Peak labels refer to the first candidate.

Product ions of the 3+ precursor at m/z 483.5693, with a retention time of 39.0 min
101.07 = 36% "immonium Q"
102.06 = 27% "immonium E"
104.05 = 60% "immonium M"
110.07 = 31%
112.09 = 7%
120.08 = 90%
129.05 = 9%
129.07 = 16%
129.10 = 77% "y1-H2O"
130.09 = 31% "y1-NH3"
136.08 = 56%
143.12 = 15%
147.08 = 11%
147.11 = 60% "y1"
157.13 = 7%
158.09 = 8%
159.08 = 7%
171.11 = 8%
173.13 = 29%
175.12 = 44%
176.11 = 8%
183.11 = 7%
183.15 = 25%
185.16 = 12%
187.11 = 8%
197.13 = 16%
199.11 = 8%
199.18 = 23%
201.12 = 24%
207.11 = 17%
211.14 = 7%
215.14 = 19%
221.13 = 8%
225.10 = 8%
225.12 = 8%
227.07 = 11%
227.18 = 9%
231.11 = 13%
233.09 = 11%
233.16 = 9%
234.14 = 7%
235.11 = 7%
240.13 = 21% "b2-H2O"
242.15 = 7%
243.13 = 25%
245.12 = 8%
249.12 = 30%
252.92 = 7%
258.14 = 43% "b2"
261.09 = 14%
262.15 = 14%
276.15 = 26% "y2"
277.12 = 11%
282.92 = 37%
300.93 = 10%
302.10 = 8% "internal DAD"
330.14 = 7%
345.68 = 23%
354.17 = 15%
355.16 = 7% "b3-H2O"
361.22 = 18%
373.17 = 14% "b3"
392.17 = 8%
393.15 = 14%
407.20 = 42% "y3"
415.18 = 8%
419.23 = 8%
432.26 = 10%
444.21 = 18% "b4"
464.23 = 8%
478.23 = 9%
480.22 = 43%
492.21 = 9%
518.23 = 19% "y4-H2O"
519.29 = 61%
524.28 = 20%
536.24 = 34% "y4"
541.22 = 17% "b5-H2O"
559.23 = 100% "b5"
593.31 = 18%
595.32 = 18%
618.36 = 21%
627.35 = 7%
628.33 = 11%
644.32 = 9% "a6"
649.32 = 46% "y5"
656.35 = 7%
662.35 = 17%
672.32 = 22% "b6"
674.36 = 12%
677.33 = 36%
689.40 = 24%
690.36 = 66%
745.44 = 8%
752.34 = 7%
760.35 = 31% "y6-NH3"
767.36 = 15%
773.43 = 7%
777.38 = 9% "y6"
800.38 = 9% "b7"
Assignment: KEDADLQLEMEK, probability 99%
Modified residues: none
Monoisotopic mass: 1447.6865 Da
Intensity explained: 37%
Neutral mass: 1447.686 Da
Order not shown by the fragments: K1-E2

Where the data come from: The sample is from Drosophila melanogaster. The proteins were cleaved with trypsin. Acquired on Q Exactive with HCD.